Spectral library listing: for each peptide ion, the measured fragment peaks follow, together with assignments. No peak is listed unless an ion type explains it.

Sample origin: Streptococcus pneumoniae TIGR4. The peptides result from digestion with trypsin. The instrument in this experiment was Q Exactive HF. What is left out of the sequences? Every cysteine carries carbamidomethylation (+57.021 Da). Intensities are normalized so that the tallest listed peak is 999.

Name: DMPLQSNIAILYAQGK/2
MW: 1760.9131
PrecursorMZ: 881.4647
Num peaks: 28
129.104 193 y1-H2O
136.075 121 imm Y
183.150 999 internal PL-CO
204.134 370 y2
211.144 549 internal PL
219.080 387 a2
242.149 106 internal LQ
247.076 329 b2
298.213 110 internal IAI
314.183 205 y3-H2O
315.171 415 y3-NH3
332.194 225 y3
339.203 848 internal PLQ
344.128 224 b3
363.165 128 internal YAQ
386.205 236 y4-NH3
403.230 671 y4
540.281 218 internal PLQSN
566.297 738 y5
653.367 165 y12(2+)
679.375 712 y6
792.460 310 y7
863.489 710 y8
976.578 160 y9
1090.623 146 y10
1177.663 420 y11
1288.696 123 y12-NH3
1305.700 166 y12
ID confidence: high

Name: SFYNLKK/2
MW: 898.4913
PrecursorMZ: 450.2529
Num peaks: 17
84.081 85 imm K-NH3
86.096 65 imm L/I
87.055 57 imm N
120.082 181 imm F
129.103 220 y1-H2O
130.087 46 y1-NH3
136.076 249 imm Y
147.114 74 y1
207.113 999 a2
235.109 85 b2
242.188 85 internal LK
275.209 94 y2
278.113 203 internal YN
388.291 43 y3
391.199 42 internal YNL
502.336 74 y4
665.399 100 y5
ID confidence: high

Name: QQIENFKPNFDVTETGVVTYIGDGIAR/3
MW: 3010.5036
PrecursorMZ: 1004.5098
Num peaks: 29
212.102 151 internal PN
231.098 91 internal TE
239.114 132 b2-H2O
240.097 209 b2-NH3
257.124 203 b2
352.196 81 b3-H2O
353.182 217 b3-NH3
416.260 999 y4
474.200 321 internal PNFD
481.243 84 b4-H2O
482.228 109 b4-NH3
531.284 80 y5
588.313 442 y6
596.264 89 b5-NH3
701.386 441 y7
742.347 182 b6-H2O
743.340 325 b6-NH3
760.357 88 b6
864.458 409 y8
870.439 94 b7-H2O
965.504 936 y9
1064.572 941 y10
1163.627 185 y11
1220.669 490 y12
1321.704 380 y13
1344.607 155 b11-NH3
1443.713 93 b12-NH3
1450.749 122 y14
1551.801 191 y15
ID confidence: high

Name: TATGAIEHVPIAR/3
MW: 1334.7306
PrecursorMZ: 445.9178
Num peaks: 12
110.072 304 imm H
145.097 915 a2
173.091 340 b2
175.118 247 y1
229.131 85 y2-NH3
301.152 210 internal ATGA
411.234 227 y7(2+)
439.268 133 y4-NH3
456.293 999 y4
555.362 223 y5
692.423 260 y6
821.471 261 y7
ID confidence: high